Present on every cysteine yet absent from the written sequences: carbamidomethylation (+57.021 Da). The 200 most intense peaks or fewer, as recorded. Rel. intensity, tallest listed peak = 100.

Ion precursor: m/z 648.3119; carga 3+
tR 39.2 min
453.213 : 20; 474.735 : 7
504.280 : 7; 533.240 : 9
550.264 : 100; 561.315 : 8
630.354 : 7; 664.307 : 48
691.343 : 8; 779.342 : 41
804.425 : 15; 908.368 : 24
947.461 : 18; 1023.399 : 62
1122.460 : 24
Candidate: LLLNYGFVDEDNPYDR (confidence 0.90)
Elemental formula: C88H127N21O29; Precursor mass error: +1.5 ppm; Intensity explained: 88%; Cleavages seen: 7 of 15; Precursor neutral mass: 1941.914 Da; Residues whose order the peaks leave open: L1-F7, Y14-R16
Fragment annotation: y3 = 453.213 | y4 = 550.264 | y5 = 664.307 | y6 = 779.342 | y7 = 908.368 | y8 = 1023.399 | y9 = 1122.460 | y4-NH3 = 533.240 | b7-NH3 = 804.425 | internal LLNY = 504.280

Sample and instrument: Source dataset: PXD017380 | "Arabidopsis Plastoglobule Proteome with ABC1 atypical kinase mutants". The sample analysed here came from Arabidopsis thaliana. Sample conditions: strain: Col-0; time: 2.5 weeks growth; medium: soil, 16 hour photoperiod. Digestion of the proteins employed trypsin. The mass spectrometer was Q Exactive.